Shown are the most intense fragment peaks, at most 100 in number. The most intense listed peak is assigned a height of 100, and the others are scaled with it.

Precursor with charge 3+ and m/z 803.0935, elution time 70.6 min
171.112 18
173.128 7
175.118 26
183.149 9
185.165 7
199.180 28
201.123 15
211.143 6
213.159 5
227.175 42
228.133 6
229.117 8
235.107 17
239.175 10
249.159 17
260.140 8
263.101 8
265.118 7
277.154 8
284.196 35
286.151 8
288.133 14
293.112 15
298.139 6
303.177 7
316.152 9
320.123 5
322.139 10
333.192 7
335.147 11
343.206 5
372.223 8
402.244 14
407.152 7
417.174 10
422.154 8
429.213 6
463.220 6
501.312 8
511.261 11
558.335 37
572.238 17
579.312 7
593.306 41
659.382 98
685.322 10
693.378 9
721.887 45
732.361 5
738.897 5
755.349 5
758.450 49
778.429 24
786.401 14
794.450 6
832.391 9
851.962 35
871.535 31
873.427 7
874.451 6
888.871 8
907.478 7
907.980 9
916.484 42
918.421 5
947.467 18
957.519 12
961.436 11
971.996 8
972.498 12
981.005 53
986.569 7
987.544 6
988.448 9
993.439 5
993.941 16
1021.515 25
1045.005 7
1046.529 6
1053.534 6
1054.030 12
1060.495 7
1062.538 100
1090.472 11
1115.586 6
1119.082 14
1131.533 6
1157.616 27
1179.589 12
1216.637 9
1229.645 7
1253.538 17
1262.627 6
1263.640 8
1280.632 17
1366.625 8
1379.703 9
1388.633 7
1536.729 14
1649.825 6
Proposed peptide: GLIYEEFIGRENDLVTGVVQR
Posterior probability: 99%
Other candidates: none close
PTMs: none
Error: +1.8 ppm
Intensity explained: 61%
Observed mass: 2406.259 Da
Fragment matches:
- 175.12: y1 +R
- 303.18: y2 +Q
- 402.24: y3 +V
- 501.31: y4 +V
- 558.34: y5 +G
- 659.38: y6 +T
- 758.45: y7 +V
- 871.54: y8 +L
- 986.57: y9 +D
- 1229.65: y11 +EN
- 693.38: y12²⁺ +R
- 721.89: y13²⁺ +G
- 778.43: y14²⁺ +I
- 851.96: y15²⁺ +F
- 916.48: y16²⁺ +E
- 981.01: y17²⁺ +E
- 1062.54: y18²⁺ +Y
- 1119.08: y19²⁺ +I
- 171.11: b2 +GL
- 284.20: b3 +I
- 1536.73: b13
- 1649.83: b14 +L
- 286.15: y2-NH3
- 907.48: y16-H2O²⁺
- 972.00: y17-H2O²⁺
- 972.50: y17-NH3²⁺
- 1053.53: y18-H2O²⁺
- 1054.03: y18-NH3²⁺
- 173.13: int. VT-CO
- 185.17: int. LV-CO
- 199.18: int. LI-CO
- 201.12: int. VT
- 213.16: int. LV
- 227.18: int. LI
- 228.13: int. VQ
- 229.12: int. DL
- 249.16: int. IY-CO
- 265.12: int. YE-CO
- 277.15: int. IY
- 293.11: int. YE
- 422.15: int. YEE
- 907.98: y16-H2O²⁺ iso1

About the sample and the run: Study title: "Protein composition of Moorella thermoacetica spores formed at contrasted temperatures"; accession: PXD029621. The sample is from Moorella thermoacetica ATCC 39073. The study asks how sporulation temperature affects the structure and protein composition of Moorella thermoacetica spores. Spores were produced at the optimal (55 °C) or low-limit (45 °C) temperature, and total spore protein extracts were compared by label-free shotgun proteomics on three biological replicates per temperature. Experimental condition: strain: ATCC 39073; material: spores; treatment: sporulation at 55 °C; medium: meat liver agar; extract: total spore protein extract. enzyme=trypsin. Spectra from Exactive Plus, fragmentation method HCD.